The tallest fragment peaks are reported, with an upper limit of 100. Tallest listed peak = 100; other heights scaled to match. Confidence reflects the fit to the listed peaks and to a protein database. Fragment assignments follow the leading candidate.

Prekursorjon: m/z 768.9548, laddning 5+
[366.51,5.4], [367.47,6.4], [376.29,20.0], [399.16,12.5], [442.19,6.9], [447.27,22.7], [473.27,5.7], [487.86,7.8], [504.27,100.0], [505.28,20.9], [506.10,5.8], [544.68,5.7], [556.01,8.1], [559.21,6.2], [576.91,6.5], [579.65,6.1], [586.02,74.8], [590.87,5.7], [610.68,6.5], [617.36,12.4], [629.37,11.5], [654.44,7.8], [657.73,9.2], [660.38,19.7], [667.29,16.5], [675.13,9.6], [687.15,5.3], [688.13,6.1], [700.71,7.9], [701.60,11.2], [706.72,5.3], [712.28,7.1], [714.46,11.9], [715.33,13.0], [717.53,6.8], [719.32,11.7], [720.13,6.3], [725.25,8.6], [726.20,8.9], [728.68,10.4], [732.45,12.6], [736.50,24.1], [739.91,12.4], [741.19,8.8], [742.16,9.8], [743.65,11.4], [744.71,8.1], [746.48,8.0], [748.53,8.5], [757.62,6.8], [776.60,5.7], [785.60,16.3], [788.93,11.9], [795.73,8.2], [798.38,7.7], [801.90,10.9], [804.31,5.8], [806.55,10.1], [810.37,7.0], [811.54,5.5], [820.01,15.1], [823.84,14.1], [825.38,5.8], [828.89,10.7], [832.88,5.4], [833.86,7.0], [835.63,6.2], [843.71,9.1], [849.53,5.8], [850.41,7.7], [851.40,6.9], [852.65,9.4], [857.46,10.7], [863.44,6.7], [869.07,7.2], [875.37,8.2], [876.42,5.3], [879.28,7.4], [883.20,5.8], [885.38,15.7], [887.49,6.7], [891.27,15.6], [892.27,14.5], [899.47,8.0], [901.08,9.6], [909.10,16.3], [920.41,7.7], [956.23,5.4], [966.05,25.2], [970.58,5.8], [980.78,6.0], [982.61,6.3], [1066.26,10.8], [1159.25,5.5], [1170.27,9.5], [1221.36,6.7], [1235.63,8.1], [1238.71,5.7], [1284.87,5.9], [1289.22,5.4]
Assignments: y1 (376.29), b4-H2O (399.16), y2 (447.27), y7++ (473.27), y3 (504.27), y3 M+1 (505.28), b6 (559.21), y10++ (586.02), y4 (617.36), y11++ (629.37), b7 (660.38), y6 (785.60), b20++ (966.05), b27++ (1235.63)
Likeliest peptide: [Acetyl]-AESSAATQS[Phospho]PSVSSSSSGAEPSALGGGGGSPGAC[Carbamidomethyl]PALGAK[TMT6plex] [0.30] or [Acetyl]-AESSAATQSPS[Phospho]VSSSSSGAEPSALGGGGGSPGAC[Carbamidomethyl]PALGAK[TMT6plex] [0.15] or [Acetyl]-AESSAATQSPSVS[Phospho]SSSSGAEPSALGGGGGSPGAC[Carbamidomethyl]PALGAK[TMT6plex] [0.10] or [Acetyl]-AESSAATQSPSVSS[Phospho]SSSGAEPSALGGGGGSPGAC[Carbamidomethyl]PALGAK[TMT6plex] [0.10]
Observed mass: 3839.738 Da

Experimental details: Sample species: Mus musculus. The digestion used trypsin. Fragmentation: CID; instrument: Orbitrap Fusion. Fragments were measured at unit resolution, so match them within 0.5 m/z.